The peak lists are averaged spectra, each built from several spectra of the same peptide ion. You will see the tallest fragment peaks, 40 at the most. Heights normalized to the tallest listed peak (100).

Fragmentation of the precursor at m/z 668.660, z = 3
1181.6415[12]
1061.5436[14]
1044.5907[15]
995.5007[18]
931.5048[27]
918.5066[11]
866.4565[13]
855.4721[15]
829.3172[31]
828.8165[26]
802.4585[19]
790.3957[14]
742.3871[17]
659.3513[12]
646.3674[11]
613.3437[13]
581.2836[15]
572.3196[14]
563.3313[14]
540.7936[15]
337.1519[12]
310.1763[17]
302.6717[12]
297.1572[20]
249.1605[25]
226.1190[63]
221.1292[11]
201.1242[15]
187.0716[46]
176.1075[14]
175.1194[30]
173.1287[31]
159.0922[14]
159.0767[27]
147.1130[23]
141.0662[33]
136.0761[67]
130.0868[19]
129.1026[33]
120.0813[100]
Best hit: ADEPQAFHIEGVM(ox)FQIR
Probability: 0.90
Explained intensity: 39% | Species: Escherichia coli | Order taken from the database: A1-D2, E3-I9, G11-M13, F14-I16
Marked peaks:
immonium F: 120.0813
b2: 187.0716
y1: 175.1194
y8-CH4SO: 931.5048
a2: 159.0767
internal PQA: 297.1572
y7-CH4SO: 802.4585
y8: 995.5007
internal PQAFH: 581.2836
y9-CH4SO: 1044.5907
y4: 563.3313
y7: 866.4565
y10-CH4SO: 1181.6415
y5-CH4SO: 646.3674

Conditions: Taxon: Escherichia coli. The spectra were recorded with HCD fragmentation.